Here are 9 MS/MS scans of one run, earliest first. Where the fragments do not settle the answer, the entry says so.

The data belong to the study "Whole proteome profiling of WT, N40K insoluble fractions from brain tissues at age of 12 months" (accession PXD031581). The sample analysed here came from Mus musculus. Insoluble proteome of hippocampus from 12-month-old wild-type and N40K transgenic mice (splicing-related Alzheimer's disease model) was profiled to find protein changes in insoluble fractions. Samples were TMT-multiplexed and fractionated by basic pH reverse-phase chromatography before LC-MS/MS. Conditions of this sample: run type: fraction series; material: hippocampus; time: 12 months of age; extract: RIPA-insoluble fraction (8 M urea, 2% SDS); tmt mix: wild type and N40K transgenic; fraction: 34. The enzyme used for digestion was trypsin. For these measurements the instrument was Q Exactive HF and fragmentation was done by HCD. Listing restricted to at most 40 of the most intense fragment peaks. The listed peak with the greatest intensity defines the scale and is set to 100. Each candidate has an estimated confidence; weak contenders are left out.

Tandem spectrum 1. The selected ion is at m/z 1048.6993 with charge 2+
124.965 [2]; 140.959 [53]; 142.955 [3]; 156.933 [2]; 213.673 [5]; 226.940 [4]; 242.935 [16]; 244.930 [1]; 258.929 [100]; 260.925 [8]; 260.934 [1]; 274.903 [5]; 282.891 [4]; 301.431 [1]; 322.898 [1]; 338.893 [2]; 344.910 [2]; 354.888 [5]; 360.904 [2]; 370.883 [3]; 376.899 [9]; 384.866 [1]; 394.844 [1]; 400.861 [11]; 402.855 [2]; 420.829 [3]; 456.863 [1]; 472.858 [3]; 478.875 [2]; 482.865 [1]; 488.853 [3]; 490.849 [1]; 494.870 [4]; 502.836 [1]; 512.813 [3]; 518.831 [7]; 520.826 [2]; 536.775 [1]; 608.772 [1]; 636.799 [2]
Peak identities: no ion series assigned
Peptide call: none found

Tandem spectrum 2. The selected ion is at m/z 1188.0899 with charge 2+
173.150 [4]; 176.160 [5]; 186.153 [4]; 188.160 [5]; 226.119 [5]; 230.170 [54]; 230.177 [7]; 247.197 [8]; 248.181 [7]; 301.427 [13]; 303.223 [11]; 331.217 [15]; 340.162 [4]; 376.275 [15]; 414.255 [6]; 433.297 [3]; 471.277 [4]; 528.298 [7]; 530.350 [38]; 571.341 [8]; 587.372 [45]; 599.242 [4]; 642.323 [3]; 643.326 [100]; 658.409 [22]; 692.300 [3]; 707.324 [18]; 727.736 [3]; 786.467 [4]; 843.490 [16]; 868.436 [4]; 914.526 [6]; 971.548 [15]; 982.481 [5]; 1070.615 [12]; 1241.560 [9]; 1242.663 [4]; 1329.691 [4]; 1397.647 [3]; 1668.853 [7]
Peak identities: b5-CH4SO 643.326; cleaved tag 230.170; y4 587.372; y3 530.350; y5 658.409; b5 707.324; y7 843.490; y1 376.275; y9 971.548; b1 331.217; y10 1070.615; a1 303.223; b11-CH4SO 1241.560; b4-CH4SO 528.298; y16 1668.853; y8 914.526; b2-CH4SO 414.255; int. PQ 226.119; b8-CH4SO 982.481; int. PQN 340.162; int. PQNSGD 599.242; b7-CH4SO 868.436; y6 786.467; y12 1242.663; b3-CH4SO 471.277; y13 1329.691; y2 433.297; b13-CH4SO 1397.647
Peptide call: (tmt)-TM(ox)GGDPQNSGDVGAGQAGPGK(tmt) - near certain, 99%
Mass error: +2.7 ppm

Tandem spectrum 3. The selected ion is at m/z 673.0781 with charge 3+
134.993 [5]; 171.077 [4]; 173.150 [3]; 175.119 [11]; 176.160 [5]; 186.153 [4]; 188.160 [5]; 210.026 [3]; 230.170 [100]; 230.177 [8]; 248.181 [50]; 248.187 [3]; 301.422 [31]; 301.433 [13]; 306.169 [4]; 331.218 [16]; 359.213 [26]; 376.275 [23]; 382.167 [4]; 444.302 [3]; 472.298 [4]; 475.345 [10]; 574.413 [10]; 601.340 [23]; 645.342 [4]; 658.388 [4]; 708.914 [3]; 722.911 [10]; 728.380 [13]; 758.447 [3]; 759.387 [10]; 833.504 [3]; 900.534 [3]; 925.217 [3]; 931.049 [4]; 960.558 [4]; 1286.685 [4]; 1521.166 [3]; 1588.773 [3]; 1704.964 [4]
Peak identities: cleaved tag 230.170; b1 359.213; y1 376.275; b3 601.340; a1 331.218; y2 475.345; y3 574.413; b2 472.298; y6 960.558; a2 444.302
Peptide call: (tmt)-ELEVK(tmt)QEEVVK(tmt) - very likely, 95%
Mass error: +2.4 ppm

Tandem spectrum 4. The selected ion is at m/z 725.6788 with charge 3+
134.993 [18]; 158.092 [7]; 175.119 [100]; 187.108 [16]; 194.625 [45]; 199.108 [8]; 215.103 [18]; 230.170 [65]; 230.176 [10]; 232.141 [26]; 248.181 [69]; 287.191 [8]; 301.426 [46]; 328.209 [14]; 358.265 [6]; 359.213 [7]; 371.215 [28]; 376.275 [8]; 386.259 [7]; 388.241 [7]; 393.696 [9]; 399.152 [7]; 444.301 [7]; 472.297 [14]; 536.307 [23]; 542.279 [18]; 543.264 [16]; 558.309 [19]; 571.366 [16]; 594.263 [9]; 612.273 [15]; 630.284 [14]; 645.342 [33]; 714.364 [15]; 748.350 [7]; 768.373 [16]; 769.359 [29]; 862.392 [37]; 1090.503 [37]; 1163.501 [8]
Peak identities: no ion series assigned
Peptide call: no confident match

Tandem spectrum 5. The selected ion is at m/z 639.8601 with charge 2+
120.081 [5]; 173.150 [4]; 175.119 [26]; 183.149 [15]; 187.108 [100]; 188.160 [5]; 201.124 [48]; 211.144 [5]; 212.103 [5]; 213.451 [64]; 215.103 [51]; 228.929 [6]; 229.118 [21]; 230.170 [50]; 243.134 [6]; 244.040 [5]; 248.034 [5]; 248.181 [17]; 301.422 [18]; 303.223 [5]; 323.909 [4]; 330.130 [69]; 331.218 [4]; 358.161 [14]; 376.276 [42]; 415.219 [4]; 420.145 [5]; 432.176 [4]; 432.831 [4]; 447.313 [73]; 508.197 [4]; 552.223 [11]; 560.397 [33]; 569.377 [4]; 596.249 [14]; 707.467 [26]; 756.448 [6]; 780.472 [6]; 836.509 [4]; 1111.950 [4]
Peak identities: no ion series assigned
Peptide call: unknown

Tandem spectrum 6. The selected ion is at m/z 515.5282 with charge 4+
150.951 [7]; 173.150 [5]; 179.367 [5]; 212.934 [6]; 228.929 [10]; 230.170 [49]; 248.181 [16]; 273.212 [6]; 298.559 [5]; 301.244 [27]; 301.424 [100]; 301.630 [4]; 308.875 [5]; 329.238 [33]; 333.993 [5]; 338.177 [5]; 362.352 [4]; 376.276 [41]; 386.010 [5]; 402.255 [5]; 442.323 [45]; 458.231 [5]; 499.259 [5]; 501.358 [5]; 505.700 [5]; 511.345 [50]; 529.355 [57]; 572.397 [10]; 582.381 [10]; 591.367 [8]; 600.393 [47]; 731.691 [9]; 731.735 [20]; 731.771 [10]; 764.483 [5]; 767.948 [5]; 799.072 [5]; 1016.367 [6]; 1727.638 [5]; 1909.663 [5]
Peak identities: no ion series assigned
Peptide call: unidentified

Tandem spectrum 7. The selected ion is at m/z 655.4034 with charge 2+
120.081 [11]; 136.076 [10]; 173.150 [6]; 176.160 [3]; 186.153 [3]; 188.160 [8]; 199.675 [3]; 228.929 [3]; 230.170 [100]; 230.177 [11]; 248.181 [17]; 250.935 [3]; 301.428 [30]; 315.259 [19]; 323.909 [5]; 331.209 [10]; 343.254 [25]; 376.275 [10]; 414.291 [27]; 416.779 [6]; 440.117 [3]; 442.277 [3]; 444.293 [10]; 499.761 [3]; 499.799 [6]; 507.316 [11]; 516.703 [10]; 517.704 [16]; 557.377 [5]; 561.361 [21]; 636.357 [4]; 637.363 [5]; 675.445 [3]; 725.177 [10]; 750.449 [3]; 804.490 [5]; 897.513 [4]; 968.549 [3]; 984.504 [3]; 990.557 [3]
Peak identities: cleaved tag 230.170; b2 414.291; b1 343.254; b3 561.361; a1 315.259; Imm-F 120.081; y2 507.316; y1 376.275; y3 636.357
Peptide call: (tmt)-LAFIEMK(tmt) - likely, 70%

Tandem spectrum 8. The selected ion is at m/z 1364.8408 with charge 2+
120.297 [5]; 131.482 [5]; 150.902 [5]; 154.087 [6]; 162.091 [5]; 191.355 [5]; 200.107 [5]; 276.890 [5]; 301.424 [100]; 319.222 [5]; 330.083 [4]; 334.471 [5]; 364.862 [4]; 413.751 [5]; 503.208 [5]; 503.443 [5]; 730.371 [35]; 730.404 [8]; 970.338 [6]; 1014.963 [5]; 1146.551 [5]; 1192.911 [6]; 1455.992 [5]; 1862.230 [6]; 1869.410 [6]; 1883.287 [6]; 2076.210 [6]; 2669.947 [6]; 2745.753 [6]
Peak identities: no ion series assigned
Peptide call: no reliable match

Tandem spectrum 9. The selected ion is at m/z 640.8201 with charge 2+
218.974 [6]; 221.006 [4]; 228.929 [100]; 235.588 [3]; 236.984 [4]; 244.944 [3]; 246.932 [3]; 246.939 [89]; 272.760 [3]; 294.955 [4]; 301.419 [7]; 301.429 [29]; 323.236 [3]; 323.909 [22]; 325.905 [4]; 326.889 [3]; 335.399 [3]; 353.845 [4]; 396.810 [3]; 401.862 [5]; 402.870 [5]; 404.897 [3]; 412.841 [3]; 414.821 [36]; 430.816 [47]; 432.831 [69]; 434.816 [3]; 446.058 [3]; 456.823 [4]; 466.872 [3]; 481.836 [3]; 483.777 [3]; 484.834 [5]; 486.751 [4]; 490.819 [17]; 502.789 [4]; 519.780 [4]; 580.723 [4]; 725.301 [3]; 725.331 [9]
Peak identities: no ion series assigned
Peptide call: none found